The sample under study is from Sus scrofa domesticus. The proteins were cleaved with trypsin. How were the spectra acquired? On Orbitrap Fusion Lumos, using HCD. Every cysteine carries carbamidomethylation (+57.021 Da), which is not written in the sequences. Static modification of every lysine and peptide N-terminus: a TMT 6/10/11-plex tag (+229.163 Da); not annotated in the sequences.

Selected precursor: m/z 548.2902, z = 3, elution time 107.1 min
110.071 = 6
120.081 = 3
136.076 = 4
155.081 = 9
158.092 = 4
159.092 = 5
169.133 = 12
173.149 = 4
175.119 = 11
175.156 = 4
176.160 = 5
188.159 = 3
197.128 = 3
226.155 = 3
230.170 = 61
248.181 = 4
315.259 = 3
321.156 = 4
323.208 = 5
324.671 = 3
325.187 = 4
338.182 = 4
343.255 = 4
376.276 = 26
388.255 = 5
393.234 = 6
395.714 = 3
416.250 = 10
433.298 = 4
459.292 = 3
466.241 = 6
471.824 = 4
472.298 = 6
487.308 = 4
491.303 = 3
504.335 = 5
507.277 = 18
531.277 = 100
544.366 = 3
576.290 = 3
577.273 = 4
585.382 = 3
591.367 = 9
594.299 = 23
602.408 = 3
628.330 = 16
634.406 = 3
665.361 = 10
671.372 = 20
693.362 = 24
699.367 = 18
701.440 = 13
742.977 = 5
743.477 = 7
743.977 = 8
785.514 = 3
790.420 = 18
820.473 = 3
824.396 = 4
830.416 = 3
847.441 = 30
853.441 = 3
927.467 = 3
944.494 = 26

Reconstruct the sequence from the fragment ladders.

At charge 3+, a precursor m/z of 548.2902 gives a neutral mass of 1641.849 Da.

y ladder from the C-terminus, baseline water + proton = 19.018:
y1 175.119: +156.101 = R
y2 338.182: +163.063 = Y
y3 466.241: +128.059 = Q
y4 594.299: +128.058 = Q
y5 693.362: +99.063 = V
y6 790.420: +97.058 = P
y7 847.441: +57.021 = G
y8 944.494: +97.053 = P
MH+ exceeds the last y ion by 698.36, corresponding to a gap (residues unknown)

b series, N-terminal end first, starting from the mass of a proton (1.007):
b1 416.250: +415.243 = W with the terminal +229.16
b2 531.277: +115.027 = D
b3 628.330: +97.053 = P
b4 699.367: +71.037 = A
b6 853.441: +154.074 = a gap that could be G + P

Assigned peptide WDPAPGPVQQYR, theoretical mass 1641.847 Da.

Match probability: 99%
Annotated peaks: y1+ at 175.119 | y2+ at 338.182 | y3+ at 466.241 | y4+ at 594.299 | y5+ at 693.362 | y6+ at 790.420 | y6++ at 395.714 | y7+ at 847.441 | y8+ at 944.494 | b1+ at 416.250 | b2+ at 531.277 | b3+ at 628.330 | b4+ at 699.367 | b6+ at 853.441 | y1-NH3+ at 158.092 | y2-NH3+ at 321.156 | y4-H2O+ at 576.290 | y4-NH3+ at 577.273 | y7-NH3+ at 830.416 | y8-NH3+ at 927.467 | a1+ at 388.255 | a4+ at 671.372 | int. PG at 155.081 | int. PV-CO at 169.133 | int. PV at 197.128 | int. PVQ at 325.187 | immonium Y at 136.076 | immonium W at 159.092 | intact tag at 230.170